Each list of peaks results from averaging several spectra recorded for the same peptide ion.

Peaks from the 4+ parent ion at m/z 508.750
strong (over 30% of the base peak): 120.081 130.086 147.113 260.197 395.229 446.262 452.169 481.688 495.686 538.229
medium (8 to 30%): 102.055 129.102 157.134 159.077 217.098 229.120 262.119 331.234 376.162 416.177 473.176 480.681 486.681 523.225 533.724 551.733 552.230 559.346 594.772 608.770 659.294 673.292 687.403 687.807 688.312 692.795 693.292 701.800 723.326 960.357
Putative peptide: FNNFINDSLLEGAIDALK plus a potassium ion in place of a proton (+37.956 Da), site not determined (confidence 0.99)
Source protein: 6,7-dimethyl-8-ribityllumazine synthase (ribE, P61714)
Organism: Escherichia coli
Ion assignments:
* 147.113 = y1
* 260.197 = y2
* 331.234 = y3
* 446.262 = y4
* 559.346 = y5
* 687.403 = y7
* 262.119 = b2
* 376.162 = b3
* 523.225 = b4
* 129.102 = y1-18
* 130.086 = y1-17
* 229.120 = int. ID
* 102.055 = immonium E
* 120.081 = immonium F

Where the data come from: The analysed material came from Escherichia coli. The fragmentation method was HCD.